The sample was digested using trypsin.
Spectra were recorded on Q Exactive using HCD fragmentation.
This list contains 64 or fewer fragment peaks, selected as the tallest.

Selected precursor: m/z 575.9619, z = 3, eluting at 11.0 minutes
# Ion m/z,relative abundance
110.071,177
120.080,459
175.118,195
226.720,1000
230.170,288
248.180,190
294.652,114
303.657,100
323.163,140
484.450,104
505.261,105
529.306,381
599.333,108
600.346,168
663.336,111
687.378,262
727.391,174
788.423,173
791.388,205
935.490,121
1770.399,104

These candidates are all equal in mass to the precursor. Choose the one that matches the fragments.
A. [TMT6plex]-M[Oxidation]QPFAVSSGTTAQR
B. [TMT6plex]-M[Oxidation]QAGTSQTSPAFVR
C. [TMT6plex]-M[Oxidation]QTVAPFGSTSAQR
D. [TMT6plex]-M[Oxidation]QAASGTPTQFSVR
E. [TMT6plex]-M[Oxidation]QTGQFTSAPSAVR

E fits best. The counts of b and y ions that match are 2 for A, 2 for B, 2 for C, 4 for D and 9 for E.

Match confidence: confident
Ions assigned: 120.080 is imm. F | 529.306 is y5 | 230.170 is whole tag | 687.378 is y7 | 791.388 is b5 | 175.118 is y1 | 727.391 is b5-CH4SO | 788.423 is y8 | 600.346 is y6 | 935.490 is y9 | 663.336 is b4 | 599.333 is b4-CH4SO | 505.261 is b2